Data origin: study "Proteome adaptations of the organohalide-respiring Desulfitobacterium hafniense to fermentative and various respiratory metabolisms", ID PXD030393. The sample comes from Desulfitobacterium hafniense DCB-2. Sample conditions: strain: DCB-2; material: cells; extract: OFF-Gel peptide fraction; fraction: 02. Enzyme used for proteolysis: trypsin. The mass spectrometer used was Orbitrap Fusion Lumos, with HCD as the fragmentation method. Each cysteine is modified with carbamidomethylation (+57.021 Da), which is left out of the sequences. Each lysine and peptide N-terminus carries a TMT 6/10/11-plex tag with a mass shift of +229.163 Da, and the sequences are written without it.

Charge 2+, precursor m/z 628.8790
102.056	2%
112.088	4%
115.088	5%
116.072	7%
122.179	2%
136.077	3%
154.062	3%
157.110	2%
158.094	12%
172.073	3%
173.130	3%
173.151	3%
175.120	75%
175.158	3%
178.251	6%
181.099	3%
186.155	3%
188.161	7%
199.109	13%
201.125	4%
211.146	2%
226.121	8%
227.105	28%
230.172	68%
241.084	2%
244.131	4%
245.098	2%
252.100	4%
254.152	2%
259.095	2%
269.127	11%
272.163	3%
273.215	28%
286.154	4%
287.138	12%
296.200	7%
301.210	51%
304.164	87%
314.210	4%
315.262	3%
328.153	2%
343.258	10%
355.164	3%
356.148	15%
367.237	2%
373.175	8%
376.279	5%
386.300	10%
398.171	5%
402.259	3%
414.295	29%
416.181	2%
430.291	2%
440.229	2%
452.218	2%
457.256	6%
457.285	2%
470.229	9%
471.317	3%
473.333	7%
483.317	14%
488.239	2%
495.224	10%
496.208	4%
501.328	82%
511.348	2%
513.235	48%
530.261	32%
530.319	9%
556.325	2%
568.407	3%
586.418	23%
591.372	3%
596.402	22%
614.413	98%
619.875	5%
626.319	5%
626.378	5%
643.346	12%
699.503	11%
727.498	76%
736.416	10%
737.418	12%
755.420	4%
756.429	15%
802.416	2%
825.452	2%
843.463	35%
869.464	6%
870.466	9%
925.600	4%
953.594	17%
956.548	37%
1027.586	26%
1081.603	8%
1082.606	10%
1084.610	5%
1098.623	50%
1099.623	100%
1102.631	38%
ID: ALSLLPEER [99%]
Modified residues: only the fixed ones | Chemical formula: C53[13C]4H98N13[15N]O17 | Mass error: +7.6 ppm | Intensity explained: 68% | Precursor neutral mass: 1255.743 Da
Peaks accounted for:
mz,ion
102.06,Imm-E
112.09,Imm-R-NH3
157.11,y1-H2O
158.09,y1-NH3
173.13,internal LS-CO
175.12,y1
199.11,internal PE-CO
201.13,internal LS
211.15,internal LP
227.11,internal PE
230.17,intact tag
241.08,internal EE-H2O
259.10,internal EE
273.22,a1
286.15,y2-H2O
287.14,y2-NH3
296.20,internal LSL-H2O
301.21,b1
304.16,y2
314.21,internal LSL
356.15,internal PEE
386.30,a2
414.30,b2
416.18,y3-NH3
473.33,a3
483.32,b3-H2O
501.33,b3
513.24,y4-NH3
530.26,y4
586.42,a4
596.40,b4-H2O
614.41,b4
619.88,parent-H2O^2
626.32,y5-NH3
643.35,y5
699.50,a5
727.50,b5
756.43,y6
825.45,y7-H2O
843.46,y7
925.60,a7
953.59,b7
956.55,y8